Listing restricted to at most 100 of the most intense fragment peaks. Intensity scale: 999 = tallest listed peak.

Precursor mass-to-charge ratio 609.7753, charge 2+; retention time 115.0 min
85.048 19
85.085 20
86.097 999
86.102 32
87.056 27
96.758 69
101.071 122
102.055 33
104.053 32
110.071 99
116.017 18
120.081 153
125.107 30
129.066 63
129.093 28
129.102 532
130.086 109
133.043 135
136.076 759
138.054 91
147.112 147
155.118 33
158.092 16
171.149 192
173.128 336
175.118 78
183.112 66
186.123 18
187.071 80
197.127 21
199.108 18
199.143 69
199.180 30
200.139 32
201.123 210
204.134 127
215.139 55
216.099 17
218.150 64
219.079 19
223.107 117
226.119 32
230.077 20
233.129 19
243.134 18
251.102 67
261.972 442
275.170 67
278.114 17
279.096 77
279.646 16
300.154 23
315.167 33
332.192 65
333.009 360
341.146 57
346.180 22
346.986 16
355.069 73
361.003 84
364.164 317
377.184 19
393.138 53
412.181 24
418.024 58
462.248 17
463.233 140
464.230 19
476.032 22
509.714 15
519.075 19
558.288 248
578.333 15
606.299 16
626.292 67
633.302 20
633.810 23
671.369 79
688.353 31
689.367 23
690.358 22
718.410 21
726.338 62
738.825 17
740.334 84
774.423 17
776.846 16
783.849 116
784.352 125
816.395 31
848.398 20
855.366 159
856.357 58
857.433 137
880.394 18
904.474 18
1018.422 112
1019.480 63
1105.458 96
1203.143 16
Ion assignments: 147.112 = y1, 204.134 = y2, 364.164 = y3, 463.233 = y4, 626.292 = y5, 740.334 = y6, 855.366 = y7, 1018.422 = y8, 509.714 = y8^2, 1105.458 = y9, 201.123 = b2, 129.102 = y1-18, 130.086 = y1-17, 186.123 = y2-18, 183.112 = b2-18, 346.180 = b3-18, 173.128 = a2, 223.107 = internal SY-28, 230.077 = internal DN, 251.102 = internal SY, 278.114 = internal NY, 279.096 = internal YD, 393.138 = internal YDN, 86.097 = Imm-L/I, 87.056 = Imm-N, 133.043 = Imm-C(cam), 136.076 = Imm-Y
Match: LSYDNYVC(+57.02)GK [99%]
Modified residues: carbamidomethylation on C8
Error: -2.2 ppm
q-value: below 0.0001
Protein match: Retinol dehydrogenase 8 (TRIADDRAFT_63470, B3RJC7)
Residues: 279-288
Measured neutral mass: 1217.536 Da
Order taken from the database: none

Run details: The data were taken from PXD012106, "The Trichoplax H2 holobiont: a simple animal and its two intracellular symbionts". Organism: Trichoplax sp. H2. Recorded for this sample: material: whole animals. Protease for the digest: trypsin. Note that the data were acquired on Q Exactive with HCD fragmentation.